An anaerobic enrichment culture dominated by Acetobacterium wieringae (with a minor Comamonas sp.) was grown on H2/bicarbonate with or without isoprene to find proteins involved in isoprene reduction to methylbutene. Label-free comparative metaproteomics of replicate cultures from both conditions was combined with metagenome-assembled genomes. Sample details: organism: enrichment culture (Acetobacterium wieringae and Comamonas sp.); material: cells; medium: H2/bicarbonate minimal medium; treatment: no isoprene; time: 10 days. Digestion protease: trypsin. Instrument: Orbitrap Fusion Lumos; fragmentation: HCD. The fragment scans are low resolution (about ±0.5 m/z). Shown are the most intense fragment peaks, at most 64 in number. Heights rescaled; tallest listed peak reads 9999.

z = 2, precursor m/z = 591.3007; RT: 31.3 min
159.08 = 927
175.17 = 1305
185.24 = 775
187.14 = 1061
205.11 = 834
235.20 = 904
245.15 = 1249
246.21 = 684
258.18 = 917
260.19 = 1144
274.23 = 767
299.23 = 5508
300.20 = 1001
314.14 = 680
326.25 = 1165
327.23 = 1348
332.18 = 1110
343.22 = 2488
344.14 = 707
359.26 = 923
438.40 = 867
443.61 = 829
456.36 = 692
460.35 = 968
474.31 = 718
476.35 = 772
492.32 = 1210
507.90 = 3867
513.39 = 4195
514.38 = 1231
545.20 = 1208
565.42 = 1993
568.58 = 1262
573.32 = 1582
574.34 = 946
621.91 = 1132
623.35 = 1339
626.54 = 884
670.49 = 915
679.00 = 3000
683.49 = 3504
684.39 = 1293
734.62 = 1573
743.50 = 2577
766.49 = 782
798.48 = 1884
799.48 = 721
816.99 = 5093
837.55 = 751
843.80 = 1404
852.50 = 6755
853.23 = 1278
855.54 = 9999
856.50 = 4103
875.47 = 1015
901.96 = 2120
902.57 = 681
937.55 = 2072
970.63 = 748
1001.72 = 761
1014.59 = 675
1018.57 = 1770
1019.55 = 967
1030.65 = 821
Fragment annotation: 175.17 y1 +R, 246.21 y2 +A, 343.22 y3 +P, 456.36 y4 +I, 513.39 y5 +G, 626.54 y6 +I, 683.49 y7 +G, 798.48 y8 +D, 855.54 y9 +G, 1018.57 y10 +Y, 327.23 b2 +YY, 326.25 y3-NH3, 438.40 y4-H2O, 837.55 y9-H2O, 299.23 a2, 514.38 y5+i, 684.39 y7+i, 799.48 y8+i, 856.50 y9+i, 1019.55 y10+i
Peptide call: YYGDGIGIPAR
Est. probability: 0.99
Mods: none
Precursor mass error: -0.7 ppm
Intensity explained: 42%
Cleavages seen: 10 of 10
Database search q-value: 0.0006
Neutral mass: 1180.587 Da